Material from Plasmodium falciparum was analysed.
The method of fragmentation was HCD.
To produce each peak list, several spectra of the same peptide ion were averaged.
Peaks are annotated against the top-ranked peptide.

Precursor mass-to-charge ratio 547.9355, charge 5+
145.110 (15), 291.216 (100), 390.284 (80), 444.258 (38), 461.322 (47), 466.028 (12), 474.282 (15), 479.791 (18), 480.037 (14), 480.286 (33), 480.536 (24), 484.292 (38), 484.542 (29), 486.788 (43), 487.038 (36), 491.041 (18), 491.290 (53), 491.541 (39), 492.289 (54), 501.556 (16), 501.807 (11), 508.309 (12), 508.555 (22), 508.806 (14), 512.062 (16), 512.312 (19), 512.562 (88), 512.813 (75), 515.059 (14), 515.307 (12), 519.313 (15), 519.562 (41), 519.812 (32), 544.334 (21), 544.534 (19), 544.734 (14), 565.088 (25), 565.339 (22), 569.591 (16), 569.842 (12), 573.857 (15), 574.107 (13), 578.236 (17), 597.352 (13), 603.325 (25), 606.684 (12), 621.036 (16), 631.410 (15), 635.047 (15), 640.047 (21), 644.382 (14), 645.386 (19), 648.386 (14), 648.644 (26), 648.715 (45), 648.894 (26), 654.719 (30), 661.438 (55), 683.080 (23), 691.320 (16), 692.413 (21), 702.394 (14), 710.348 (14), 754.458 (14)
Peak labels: {"y1": 291.216, "y2": 390.284, "y5": 661.438, "b9+++": 492.289, "y3": 461.322, "b3": 444.258, "b12+++": 654.719, "DK(itraq4)NT internal": 603.325, "b13+++": 692.413, "parent-H2O^5": 544.334, "parent-NH3^5": 544.534, "b6++": 479.791, "b11+++": 621.036, "intact tag": 145.110, "y9++": 631.410, "parent-NH3^5 isotope": 544.734, "IEK(itraq4)E internal": 644.382}
Proposed peptide: (itraq4)-LADK(itraq4)IEK(itraq4)EDK(itraq4)NTILSAVK(itraq4)
Chance of being right: 0.99
PTMs: an iTRAQ 4-plex tag on the N-terminus, an iTRAQ 4-plex tag on K4, an iTRAQ 4-plex tag on K7, an iTRAQ 4-plex tag on K10 and an iTRAQ 4-plex tag on K18 | Molecular formula: C108[13C]15H215N28[15N]5O35 | Calculated monoisotopic mass: 2734.6413 Da | Bond coverage: 9 of 17 | Order not fixed by the main ion series: L1-D3, K4-E6, K7-D9, K10-N11, L14-S15